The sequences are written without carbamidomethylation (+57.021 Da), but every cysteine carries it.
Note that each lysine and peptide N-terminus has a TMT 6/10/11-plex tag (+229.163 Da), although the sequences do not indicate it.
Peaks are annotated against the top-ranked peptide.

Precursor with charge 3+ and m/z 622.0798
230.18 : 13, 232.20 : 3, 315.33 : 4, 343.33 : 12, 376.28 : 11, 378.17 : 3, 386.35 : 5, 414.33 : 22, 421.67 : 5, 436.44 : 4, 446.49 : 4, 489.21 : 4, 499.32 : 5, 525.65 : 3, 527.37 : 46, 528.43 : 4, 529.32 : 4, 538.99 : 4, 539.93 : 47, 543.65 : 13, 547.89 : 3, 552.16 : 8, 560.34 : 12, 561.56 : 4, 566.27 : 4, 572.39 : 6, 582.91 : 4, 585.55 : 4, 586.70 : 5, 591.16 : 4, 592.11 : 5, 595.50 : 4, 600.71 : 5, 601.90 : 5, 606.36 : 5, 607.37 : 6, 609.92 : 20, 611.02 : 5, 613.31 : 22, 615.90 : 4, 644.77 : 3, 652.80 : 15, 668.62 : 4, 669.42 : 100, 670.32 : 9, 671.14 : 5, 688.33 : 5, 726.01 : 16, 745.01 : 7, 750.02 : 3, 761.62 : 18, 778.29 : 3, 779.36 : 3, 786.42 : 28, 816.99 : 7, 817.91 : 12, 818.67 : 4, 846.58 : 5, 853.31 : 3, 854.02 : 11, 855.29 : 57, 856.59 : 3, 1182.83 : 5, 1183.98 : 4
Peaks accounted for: y(1) +K at 376.28, y(3) +AL at 560.34, y(5) +PE at 786.42, y(6)²⁺ +K at 572.39, y(8)²⁺ +PP at 669.42, y(9)²⁺ +L at 726.01, y(10)²⁺ +A at 761.62, b(1) +L at 343.33, b(2) +A at 414.33, b(3) +L at 527.37, b(6)²⁺ +PPK at 539.93, b(8)²⁺ +PE at 652.80, b(10)²⁺ +AL at 745.01, a(1) at 315.33, a(2) at 386.35, a(3) at 499.32, b(3) iso1 at 528.43
Peptide call: LALPPKPEALK - 0.99
Chemical formula: C80[13C]12H157N16[15N]3O20
Error: +0.5 ppm
Matched intensity: 52%
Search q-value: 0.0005
Organism: Paratrimastix pyriformis
Observed mass: 1863.218 Da
Order not fixed by the main ion series: P7-E8, A9-L10

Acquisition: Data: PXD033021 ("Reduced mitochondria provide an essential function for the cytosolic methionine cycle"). Organism: Paratrimastix pyriformis. Experimental condition: material: cells; tmt channels: differential centrifugation subcellular fractions (LOPIT). The proteins were cleaved with trypsin. Mass spectrometer Orbitrap Fusion, fragmentation CID. Fragments were measured at unit resolution, so match them within 0.5 m/z.